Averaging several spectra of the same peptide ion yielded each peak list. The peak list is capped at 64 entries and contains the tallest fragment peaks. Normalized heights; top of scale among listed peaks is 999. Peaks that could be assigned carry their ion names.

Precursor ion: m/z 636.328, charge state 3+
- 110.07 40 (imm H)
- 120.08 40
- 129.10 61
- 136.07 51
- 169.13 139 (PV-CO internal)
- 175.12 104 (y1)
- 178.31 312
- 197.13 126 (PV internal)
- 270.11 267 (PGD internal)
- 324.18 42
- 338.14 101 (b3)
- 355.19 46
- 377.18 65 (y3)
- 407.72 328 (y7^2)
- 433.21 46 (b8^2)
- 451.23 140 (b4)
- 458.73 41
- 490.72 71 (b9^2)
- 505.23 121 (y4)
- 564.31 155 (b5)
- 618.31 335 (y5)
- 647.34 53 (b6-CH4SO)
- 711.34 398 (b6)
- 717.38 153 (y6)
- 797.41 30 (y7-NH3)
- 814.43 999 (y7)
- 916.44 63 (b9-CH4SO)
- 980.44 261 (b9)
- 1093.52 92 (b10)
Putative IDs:
#1 AEHILM(+15.99)PGDIPVIQSDR [99%]
Modifications: oxidation on M6 | Calculated monoisotopic mass: 1905.9618 Da | Intensity explained: 87% | Bond coverage: 12 of 16 | From protein: Octanoyltransferase (lipB, P60720)

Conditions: Organism of origin: Escherichia coli. Acquired with HCD fragmentation.